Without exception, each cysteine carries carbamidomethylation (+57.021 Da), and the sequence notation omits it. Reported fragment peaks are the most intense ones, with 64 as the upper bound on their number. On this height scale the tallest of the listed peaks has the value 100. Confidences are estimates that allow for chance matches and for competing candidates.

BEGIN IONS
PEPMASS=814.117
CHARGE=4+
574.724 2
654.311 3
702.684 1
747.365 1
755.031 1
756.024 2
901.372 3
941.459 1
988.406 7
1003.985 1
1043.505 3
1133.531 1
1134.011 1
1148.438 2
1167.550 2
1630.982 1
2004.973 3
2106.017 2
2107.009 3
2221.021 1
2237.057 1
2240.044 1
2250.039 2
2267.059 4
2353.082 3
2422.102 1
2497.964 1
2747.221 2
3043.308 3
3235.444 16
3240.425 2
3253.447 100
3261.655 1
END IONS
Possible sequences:
* LPMPYLK[hydroxyisobutyryl]DELHHSGWNTCSSCFGDSTK - very low
Explained peaks: 654.311 y6; 901.372 y8; 988.406 y9; 1148.438 y10; 574.724 y10++; 3043.308 y25; 2004.973 b16; 2106.017 b17; 702.684 b17+++; 1133.531 b18++; 756.024 b18+++; 2353.082 b19; 2747.221 b22; 2422.102 b20-H2O; 3253.447 precursor; 2107.009 b17 isotope

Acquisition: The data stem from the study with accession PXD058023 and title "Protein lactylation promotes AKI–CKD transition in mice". Sample from Mus musculus. Sample details: material: kidney. The proteins were cleaved with trypsin. MS/MS acquired on timsTOF Pro. Fragments with a clear isotope pattern were recalculated as singly charged ions.